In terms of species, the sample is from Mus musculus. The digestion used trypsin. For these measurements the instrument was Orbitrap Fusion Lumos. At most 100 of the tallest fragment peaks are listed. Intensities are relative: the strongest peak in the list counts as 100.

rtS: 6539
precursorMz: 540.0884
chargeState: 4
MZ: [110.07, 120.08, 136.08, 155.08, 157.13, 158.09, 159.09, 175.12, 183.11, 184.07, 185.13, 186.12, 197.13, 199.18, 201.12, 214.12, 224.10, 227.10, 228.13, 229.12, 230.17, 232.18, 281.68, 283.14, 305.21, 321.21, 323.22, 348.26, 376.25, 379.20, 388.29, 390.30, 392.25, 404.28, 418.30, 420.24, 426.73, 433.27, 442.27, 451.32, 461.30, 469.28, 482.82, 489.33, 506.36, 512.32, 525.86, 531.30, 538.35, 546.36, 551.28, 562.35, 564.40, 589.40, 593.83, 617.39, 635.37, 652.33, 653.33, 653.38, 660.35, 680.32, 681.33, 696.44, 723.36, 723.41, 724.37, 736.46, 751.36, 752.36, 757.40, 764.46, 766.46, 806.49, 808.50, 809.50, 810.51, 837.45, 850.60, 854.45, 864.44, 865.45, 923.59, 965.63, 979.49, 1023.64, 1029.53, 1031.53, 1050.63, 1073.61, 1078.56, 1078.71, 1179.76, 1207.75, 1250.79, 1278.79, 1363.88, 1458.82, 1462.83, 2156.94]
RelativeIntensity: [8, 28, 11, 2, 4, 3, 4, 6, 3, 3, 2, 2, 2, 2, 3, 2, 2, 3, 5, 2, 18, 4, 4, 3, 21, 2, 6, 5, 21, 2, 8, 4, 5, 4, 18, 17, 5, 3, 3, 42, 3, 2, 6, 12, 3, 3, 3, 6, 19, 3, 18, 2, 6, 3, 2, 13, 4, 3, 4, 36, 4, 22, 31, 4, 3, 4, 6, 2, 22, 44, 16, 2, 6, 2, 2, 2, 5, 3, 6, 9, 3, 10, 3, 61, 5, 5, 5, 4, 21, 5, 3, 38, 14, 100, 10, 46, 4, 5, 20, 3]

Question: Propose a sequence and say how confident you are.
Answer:
#1 (tmtpro)-LK(tmtpro)DLEALLN(deam)SK(tmtpro) - 0.99

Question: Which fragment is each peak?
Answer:
y1 +K(tmtpro): 451.32
y2 +S: 538.35
y3 +N(deam): 653.38
y4 +L: 766.46
b1 +(tmtpro)-L: 418.30
b2 +K(tmtpro): 850.60
b3 +D: 965.63
b4 +L: 1078.71
b5 +E: 1207.75
b6 +A: 1278.79
b7^2+ +L: 696.44
y3-18: 635.37
a1: 390.30
a5: 1179.76
a6: 1250.79
whole tag: 305.21

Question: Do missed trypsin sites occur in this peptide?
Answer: 1 altogether: after K2.